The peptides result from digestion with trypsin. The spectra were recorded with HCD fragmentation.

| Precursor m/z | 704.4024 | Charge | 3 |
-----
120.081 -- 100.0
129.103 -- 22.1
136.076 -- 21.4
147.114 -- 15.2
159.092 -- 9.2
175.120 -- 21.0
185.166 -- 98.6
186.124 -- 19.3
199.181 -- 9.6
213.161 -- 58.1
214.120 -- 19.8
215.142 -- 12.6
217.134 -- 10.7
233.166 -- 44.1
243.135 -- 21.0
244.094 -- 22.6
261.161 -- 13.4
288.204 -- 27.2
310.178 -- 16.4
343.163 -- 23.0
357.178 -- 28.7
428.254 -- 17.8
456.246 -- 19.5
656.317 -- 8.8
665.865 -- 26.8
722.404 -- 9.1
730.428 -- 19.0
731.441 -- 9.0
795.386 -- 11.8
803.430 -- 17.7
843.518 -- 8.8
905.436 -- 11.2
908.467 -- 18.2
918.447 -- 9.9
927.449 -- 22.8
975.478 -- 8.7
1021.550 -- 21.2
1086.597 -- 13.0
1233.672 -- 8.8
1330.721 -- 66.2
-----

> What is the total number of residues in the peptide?
18 residues long.

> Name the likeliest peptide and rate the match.
VILENVLPFNEIGHLIYK
Confidence in the match: 99%

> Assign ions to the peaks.
* 120.08 = imm(F)
* 129.10 = y1-H2O
* 136.08 = imm(Y)
* 147.11 = y1
* 185.17 = a2
* 186.12 = int(NV-CO)
* 213.16 = b2
* 214.12 = int(NV)
* 215.14 = int(LE-CO)
* 243.14 = int(LE)
* 244.09 = int(EN)
* 310.18 = y2
* 343.16 = int(ENV)
* 357.18 = int(LEN)
* 456.25 = int(LENV)
* 665.87 = y11++
* 722.40 = y12++
* 730.43 = y6
* 843.52 = y7
* 1086.60 = y9
* 1233.67 = y10
* 1330.72 = y11

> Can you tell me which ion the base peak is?
The signal at m/z 120.081 is annotated imm(F): the immonium ion of phenylalanine.

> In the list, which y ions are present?
y1, y2, y6, y7, y9, y10, y11 and y12.

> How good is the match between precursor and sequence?
That is an error of +1.3 ppm, since the calculated m/z is 704.4015.